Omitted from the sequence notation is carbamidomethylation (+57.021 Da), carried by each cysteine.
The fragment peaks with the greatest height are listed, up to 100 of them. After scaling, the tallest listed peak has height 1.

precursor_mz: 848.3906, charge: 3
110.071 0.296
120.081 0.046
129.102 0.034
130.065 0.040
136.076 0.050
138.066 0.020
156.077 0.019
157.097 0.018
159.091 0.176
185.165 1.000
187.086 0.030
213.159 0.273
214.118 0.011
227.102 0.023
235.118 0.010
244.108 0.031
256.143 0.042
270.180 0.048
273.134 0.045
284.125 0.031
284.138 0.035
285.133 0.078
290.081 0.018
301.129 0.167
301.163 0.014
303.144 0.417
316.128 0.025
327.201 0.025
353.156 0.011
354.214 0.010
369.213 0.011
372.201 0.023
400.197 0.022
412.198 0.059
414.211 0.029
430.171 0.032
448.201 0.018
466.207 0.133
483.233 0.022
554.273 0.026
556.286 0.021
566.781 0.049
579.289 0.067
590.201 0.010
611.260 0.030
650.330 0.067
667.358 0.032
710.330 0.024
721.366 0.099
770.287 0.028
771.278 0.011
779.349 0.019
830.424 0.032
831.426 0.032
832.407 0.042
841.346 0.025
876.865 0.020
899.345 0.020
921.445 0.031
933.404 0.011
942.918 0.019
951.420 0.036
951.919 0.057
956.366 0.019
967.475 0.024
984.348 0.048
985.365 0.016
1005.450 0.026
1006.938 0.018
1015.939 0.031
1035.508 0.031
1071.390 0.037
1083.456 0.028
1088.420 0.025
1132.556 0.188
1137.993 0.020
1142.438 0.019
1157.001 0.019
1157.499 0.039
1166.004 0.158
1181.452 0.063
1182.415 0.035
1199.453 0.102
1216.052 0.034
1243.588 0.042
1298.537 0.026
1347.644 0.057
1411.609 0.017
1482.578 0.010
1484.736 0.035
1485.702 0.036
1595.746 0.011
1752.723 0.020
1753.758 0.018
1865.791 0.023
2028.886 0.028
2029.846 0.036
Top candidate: IVGGWECEQHSQPWQAALYHF
Probability: 99%
Also possible: -
Mods: only the fixed ones
Molecular formula: C117H159N31O32S
Calculated mass: 2542.1488 Da
Error: +0.5 ppm
Matched intensity: 76%
Protein: Kallikrein-1 (KLK1, P06870)
Position in protein: 25-45
Taxon: Homo sapiens
Order not shown by the fragments: I1-V2, C7-H10, S11-Q12, W14-Q15, H20-F21
Fragment matches: {"185.165": "a2", "303.144": "y2", "110.071": "H immonium", "213.159": "b2", "1132.556": "y9", "159.091": "W immonium", "301.129": "int. YH", "1166.004": "y19++", "466.207": "y3", "721.366": "y6", "285.133": "y2-H2O", "650.330": "y5", "579.289": "y4", "412.198": "int. QPW", "1347.644": "y11", "951.919": "y15++ iso1", "136.076": "Y immonium", "566.781": "y9++", "270.180": "b3", "120.081": "F immonium", "273.134": "int. YH-CO", "1243.588": "y10-NH3", "256.143": "int. PW-CO", "1157.499": "y19-NH3++", "951.420": "y15++", "284.138": "int. PW", "129.102": "int. VG-CO", "667.358": "int. PWQAAL", "430.171": "int. GGWE", "1015.939": "y16++", "1035.508": "y8", "244.108": "int. GW", "414.211": "int. LYH", "554.273": "int. PWQAA", "327.201": "b4", "316.128": "int. WE", "483.233": "int. PWQA", "400.197": "int. VGGW", "1157.001": "y19-H2O++", "1006.938": "y16-H2O++", "290.081": "int. EC", "157.097": "int. VG", "1411.609": "b12", "1595.746": "y13-NH3", "353.156": "int. QHS", "214.118": "int. VGG"}

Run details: The analysed material came from Homo sapiens. Sample details: material: urine; clinical group: healthy; extract: protein fraction (ultrafiltration retentate, digested); fraction: fraction 6; method: LC-MS/MS, Q Exactive. MS/MS fragmentation: HCD.